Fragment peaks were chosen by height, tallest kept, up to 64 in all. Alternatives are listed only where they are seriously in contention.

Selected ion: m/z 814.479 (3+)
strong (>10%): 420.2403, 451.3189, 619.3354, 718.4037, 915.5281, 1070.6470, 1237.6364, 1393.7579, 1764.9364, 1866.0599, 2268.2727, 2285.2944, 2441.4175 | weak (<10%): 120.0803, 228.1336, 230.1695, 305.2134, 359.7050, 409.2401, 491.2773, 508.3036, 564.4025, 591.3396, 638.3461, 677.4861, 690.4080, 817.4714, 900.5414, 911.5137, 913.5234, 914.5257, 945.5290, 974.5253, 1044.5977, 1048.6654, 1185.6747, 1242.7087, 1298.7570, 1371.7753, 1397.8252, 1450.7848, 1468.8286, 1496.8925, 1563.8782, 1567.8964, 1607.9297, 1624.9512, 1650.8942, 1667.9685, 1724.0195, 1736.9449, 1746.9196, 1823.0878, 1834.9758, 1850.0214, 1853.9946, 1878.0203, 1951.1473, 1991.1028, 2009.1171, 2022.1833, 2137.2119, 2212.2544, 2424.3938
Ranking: {"[TMTpro]-DAQVVQVVLDGLSNILK[TMTpro], carrying a sodium ion in place of a proton (+21.982 Da) at an undetermined site": 0.90}
Fragment assignments:
  305.2134 tag ion
  420.2403 b1
  451.3189 y1
  491.2773 b2
  564.4025 y2
  591.3396 a3
  619.3354 b3
  677.4861 y3
  690.4080 y10-H2O++
  718.4037 b4
  817.4714 b5
  945.5290 b6
  1044.5977 b7
  1048.6654 y7
  1185.6747 y8
  1298.7570 y9
  1393.7579 b10
  1397.8252 y10
  1450.7848 b11
  1496.8925 y11
  1607.9297 y12-NH3
  1624.9512 y12
  1650.8942 b13
  1724.0195 y13
  1736.9449 a14
  1746.9196 b14-H2O
  1764.9364 b14
  1823.0878 y14
  1850.0214 a15
  1878.0203 b15
  1951.1473 y15
  1991.1028 b16
  2022.1833 y16
  2441.4175 prec

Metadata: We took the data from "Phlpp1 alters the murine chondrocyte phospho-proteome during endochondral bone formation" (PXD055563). The sample under study is from Mus musculus. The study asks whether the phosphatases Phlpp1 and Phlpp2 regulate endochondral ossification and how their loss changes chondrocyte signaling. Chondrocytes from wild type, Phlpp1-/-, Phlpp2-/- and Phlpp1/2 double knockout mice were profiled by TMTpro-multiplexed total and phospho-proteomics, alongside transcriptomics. The sample: material: chondrocytes; extract: total protein (unenriched); fraction: 11. Peptides were generated by digestion with trypsin. Mass spectrometer used: Orbitrap Fusion Lumos.